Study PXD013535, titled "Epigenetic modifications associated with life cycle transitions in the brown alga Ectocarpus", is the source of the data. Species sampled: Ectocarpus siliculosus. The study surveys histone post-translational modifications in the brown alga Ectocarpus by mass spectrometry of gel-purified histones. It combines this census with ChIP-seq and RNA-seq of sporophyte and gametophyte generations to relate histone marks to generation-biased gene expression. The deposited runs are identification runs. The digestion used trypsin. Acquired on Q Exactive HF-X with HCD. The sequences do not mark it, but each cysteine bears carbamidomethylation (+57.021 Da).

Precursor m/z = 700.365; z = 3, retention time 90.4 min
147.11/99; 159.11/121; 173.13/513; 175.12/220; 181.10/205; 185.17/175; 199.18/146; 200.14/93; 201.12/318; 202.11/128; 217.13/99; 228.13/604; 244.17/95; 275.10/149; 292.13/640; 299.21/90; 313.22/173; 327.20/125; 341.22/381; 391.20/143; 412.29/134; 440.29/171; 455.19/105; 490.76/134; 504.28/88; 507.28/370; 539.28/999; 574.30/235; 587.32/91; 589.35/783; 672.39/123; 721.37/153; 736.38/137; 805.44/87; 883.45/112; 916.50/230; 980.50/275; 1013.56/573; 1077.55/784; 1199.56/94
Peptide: GGLLVYQYQPPFM[Oxidation]PGFLR 99%
Modified residues: oxidation on M13 | Chemical formula: C101H147N23O24S | Theoretical neutral mass: 2098.0710 Da | Explained intensity: 68% | Bond coverage: 9 of 17 | Protein: SOUL heme-binding protein (Esi_0003_0023, D7FVU1) | Location: 214-231 | Organism: Ectocarpus siliculosus | Neutral mass: 2098.073 Da
Ion assignments:
175.12 → y1
200.14 → a3
228.13 → b3
292.13 → internal-YQ
313.22 → a4
341.22 → b4
391.20 → internal-VYQ
412.29 → a5
440.29 → b5
490.76 → y8^2
507.28 → y9-CH4SO^2
539.28 → y9^2
589.35 → y5
736.38 → y6
883.45 → y7
916.50 → y8-CH4SO
980.50 → y8
1013.56 → y9-CH4SO
1077.55 → y9